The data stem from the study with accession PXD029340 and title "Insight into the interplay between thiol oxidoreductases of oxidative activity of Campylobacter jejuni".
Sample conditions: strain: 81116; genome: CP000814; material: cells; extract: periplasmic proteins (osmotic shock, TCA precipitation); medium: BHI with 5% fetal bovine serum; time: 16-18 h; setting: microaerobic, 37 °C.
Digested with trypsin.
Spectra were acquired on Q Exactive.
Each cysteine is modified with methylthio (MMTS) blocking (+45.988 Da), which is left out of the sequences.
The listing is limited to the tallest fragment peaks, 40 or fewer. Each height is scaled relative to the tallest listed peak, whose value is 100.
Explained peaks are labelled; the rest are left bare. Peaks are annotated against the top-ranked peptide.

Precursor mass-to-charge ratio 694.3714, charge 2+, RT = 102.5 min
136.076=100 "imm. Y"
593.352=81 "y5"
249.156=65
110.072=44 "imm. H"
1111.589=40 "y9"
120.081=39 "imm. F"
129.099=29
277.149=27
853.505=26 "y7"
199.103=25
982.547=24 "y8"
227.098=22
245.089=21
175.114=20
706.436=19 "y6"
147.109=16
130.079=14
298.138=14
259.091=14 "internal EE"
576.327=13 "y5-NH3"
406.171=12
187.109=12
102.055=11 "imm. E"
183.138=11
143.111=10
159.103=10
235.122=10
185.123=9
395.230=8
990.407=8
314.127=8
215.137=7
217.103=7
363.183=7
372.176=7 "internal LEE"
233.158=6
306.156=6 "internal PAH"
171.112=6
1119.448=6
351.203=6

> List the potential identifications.
YLEEFIPAHLR, very high

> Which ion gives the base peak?
The ion at m/z 136.076 is imm. Y, corresponding to the immonium ion of tyrosine.

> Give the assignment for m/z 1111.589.
The ion y9 gives the peak at m/z 1111.589; it corresponds to the last 9 residues (EEFIPAHLR), charge 1+.

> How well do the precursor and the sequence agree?
Calc. m/z 694.3721, error -1.0 ppm.